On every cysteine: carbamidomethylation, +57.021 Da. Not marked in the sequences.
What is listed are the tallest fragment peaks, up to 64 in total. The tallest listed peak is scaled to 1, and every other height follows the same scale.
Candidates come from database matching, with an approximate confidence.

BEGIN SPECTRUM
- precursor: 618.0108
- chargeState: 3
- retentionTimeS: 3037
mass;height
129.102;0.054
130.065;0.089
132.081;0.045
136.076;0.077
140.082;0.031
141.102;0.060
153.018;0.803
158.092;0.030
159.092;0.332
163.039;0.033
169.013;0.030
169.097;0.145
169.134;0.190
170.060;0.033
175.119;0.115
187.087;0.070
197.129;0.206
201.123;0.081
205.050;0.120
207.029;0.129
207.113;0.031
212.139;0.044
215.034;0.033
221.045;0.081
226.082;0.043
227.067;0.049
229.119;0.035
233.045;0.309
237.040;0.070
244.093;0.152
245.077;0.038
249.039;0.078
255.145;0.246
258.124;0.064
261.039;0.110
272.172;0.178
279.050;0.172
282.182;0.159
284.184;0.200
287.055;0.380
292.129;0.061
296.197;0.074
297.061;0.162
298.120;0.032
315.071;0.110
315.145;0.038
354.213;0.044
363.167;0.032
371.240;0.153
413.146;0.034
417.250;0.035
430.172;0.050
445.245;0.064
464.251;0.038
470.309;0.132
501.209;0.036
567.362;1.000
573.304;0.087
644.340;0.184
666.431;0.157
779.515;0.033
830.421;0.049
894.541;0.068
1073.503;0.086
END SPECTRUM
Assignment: PALYQAWQDIVPVVPR (prob. 99%)
Modified residues: none | Formula: C88H134N22O22 | Calculated monoisotopic mass: 1851.0043 Da | Backbone bonds with an ion: 14 of 15 | From protein: Diaminopimelate decarboxylase (lysA, A0A289G8M2) | Protein's organism: Vibrio anguillarum | Neutral mass: 1851.011 Da | Stretches of unproven order: P1-A2
Ions assigned:
y1 +R	175.12
y2 +P	272.17
y3 +V	371.24
y4 +V	470.31
y5 +P	567.36
y5++	284.18
y6 +V	666.43
y7 +I	779.52
y8 +D	894.54
b2 +PA	169.10
b3 +L	282.18
b4 +Y	445.25
b5 +Q	573.30
b6 +A	644.34
b7 +W	830.42
b9 +QD	1073.50
y1-NH3	158.09
y2-NH3	255.15
y3-NH3	354.21
a2	141.10
a4	417.25
int VP-CO	169.13
int VP	197.13
int DI-CO	201.12
int DI	229.12
int QD	244.09
int AW	258.12
int YQ	292.13
int VPV	296.20
int WQ	315.15
int YQA	363.17
int WQD	430.17
int AWQD	501.21
Y immonium	136.08
W immonium	159.09

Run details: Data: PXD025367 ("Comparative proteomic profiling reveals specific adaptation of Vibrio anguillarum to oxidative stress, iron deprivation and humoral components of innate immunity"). The material is from Vibrio anguillarum. Cultures in LB with 2% salt (LBs20) at 25°C harvested at several OD600 values or grown in M9va with salmon serum; pellet and secretome separated, bead homogenization, TCA precipitation, trypsin digestion, nanoLC-MS/MS on Ultimate 3000 with Q Exactive. Digestion enzyme: trypsin. Fragmentation by HCD; spectra measured on Q Exactive.